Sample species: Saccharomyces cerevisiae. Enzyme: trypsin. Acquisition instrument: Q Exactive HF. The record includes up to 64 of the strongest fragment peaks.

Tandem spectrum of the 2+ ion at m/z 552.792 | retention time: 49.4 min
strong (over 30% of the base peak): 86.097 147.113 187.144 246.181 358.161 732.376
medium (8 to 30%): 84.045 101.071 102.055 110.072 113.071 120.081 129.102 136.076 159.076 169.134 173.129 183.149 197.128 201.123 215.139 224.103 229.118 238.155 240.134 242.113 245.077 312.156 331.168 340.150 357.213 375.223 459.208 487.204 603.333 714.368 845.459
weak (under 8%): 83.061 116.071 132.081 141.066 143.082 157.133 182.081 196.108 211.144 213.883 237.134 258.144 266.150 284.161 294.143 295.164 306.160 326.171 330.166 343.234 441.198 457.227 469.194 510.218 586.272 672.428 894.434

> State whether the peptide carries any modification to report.
The answer is no.

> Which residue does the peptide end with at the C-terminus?
Lysine, K.

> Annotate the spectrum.
imm(E-H2O) 84.045
imm(L/I) 86.097
imm(E) 102.055
y1-H2O 129.102
b2-H2O 141.066
y1 147.113
b2 159.076
b3-H2O 242.113
y2 246.181
int. LED-H2O 340.150
y3-H2O 357.213
int. LED 358.161
y3 375.223
int. DIEV 457.227
int. TLED 459.208
int. EDIE 487.204
y5 603.333
y6-H2O 714.368
y6 732.376
y7 845.459

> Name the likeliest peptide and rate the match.
#1 ASTLEDIEVK 99%

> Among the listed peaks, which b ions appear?
b2.

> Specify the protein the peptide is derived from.
Eukaryotic translation initiation factor 5 (TIF5, P38431), residues 210 to 219.

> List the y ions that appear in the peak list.
y1, y2, y3, y5, y6 and y7.